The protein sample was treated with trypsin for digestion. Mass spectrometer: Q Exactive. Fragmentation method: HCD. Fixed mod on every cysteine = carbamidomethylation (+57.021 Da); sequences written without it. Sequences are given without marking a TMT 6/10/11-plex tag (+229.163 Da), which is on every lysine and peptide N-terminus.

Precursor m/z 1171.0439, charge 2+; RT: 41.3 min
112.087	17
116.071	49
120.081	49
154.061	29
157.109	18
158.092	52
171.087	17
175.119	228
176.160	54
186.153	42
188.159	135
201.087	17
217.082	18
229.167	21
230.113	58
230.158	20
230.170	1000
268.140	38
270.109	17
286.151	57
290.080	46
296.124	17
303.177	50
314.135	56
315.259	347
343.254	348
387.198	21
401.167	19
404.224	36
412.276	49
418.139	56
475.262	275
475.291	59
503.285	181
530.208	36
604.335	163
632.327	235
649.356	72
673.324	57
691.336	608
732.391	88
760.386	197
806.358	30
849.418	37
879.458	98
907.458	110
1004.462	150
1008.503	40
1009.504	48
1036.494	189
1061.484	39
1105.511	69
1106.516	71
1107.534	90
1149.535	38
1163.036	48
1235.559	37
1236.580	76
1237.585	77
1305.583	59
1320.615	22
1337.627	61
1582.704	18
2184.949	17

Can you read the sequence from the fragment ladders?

The precursor, m/z 1171.0439 with charge state 2+, has neutral mass 2340.073 Da.

Take water plus a proton (19.018) as the start and read the y series from the C-terminus:
y1 175.119: +156.101 = R
y2 303.177: +128.058 = Q
y3 404.224: +101.047 = T
y4 475.262: +71.038 = A
y6 691.336: +216.074 = a gap consistent with D + T, or E + S
y7 806.358: +115.022 = D
y9 1004.462: +198.104 = a gap consistent with P + T
y10 1105.511: +101.049 = T
y12 1305.583: +200.072 = a gap consistent with A + E
From the final y ion to the full peptide (MH+): 1035.50 = an unread stretch

With a proton (1.007) as the starting point, the b ladder from the N-terminus reads:
b1 343.254: +342.247 = L/I with the terminal +229.16
b2 503.285: +160.031 = C(+57.02)
b3 632.327: +129.042 = E
b4 760.386: +128.059 = Q
b5 907.458: +147.072 = F
b6 1036.494: +129.036 = E
b7 1107.534: +71.040 = A
b8 1236.580: +129.046 = E
b9 1337.627: +101.047 = T

Combined: LCEQFEAET(198.104 Da)D(216.074 Da)ATQR. These steps give only the mass of each gap. L is written for L/I.

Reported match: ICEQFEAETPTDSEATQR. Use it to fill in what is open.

PT accounts for the 198.104 gap (calc. 198.100).
SE accounts for the 216.074 gap (calc. 216.075).
Whole peptide: calculated 2340.074 Da, measured 2340.073.

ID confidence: 99%
Peak labels: 175.119 -> y1, 303.177 -> y2, 404.224 -> y3, 475.262 -> y4, 691.336 -> y6, 806.358 -> y7, 1004.462 -> y9, 1105.511 -> y10, 1305.583 -> y12, 343.254 -> b1, 503.285 -> b2, 632.327 -> b3, 760.386 -> b4, 907.458 -> b5, 1036.494 -> b6, 1107.534 -> b7, 1236.580 -> b8, 1337.627 -> b9, 157.109 -> y1-H2O, 158.092 -> y1-NH3, 286.151 -> y2-NH3, 387.198 -> y3-NH3, 673.324 -> y6-H2O, 315.259 -> a1, 475.291 -> a2, 604.335 -> a3, 732.391 -> a4, 879.458 -> a5, 1008.503 -> a6, 201.087 -> int EA, 217.082 -> int TD, 230.113 -> int TQ, 290.080 -> int CE, 296.124 -> int PTD-H2O, 314.135 -> int PTD, 401.167 -> int PTDS, 418.139 -> int CEQ, 530.208 -> int PTDSE, 112.087 -> imm. R-NH3, 120.081 -> imm. F, 230.170 -> tag ion, 1009.504 -> a6+i, 1106.516 -> y10+i, 1237.585 -> b8+i